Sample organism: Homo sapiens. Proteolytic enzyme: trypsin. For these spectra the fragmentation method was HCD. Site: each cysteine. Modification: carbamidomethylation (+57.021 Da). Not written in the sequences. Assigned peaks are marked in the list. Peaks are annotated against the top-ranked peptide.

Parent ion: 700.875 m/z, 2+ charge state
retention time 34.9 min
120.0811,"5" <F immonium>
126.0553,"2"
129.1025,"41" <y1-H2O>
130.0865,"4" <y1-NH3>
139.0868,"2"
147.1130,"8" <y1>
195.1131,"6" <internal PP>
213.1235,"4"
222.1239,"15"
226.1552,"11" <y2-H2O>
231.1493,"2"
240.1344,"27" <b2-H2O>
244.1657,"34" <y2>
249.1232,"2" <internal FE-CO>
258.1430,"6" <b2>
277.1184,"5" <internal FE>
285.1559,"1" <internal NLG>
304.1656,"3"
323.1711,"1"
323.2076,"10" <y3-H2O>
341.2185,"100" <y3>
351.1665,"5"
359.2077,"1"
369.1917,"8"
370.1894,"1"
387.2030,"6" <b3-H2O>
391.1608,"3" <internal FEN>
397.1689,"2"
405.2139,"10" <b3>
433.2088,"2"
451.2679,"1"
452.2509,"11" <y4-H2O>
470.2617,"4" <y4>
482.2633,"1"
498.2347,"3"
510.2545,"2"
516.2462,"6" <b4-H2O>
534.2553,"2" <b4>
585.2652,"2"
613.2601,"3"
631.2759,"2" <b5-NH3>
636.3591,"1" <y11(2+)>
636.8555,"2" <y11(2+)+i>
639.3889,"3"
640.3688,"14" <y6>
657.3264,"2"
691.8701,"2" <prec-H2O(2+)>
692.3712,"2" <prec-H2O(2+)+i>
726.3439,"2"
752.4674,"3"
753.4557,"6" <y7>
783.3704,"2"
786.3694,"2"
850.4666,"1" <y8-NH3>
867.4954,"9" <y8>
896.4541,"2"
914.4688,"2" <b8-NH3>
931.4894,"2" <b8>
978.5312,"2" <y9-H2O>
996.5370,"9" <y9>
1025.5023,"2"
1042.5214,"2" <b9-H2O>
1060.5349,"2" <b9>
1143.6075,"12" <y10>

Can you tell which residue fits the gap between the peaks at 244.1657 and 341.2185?
The gap equals 97.0528 and corresponds to proline (P), which has a residue mass of 97.0528.

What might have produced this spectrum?
EKFENLGIQ(deam)PPK
Assignment confidence: confident, 99%

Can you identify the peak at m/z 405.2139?
m/z 405.2139, ion b3, the first 3 residues (EKF), charge 1+.

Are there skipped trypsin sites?
The number of missed sites is 1: after K2.

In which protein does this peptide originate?
26S proteasome regulatory subunit 6A (PSMC3, P17980), residues 210 to 221.

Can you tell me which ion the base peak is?
The peak at m/z 341.2185 belongs to y3, i.e. the last 3 residues (PPK), charge 1+.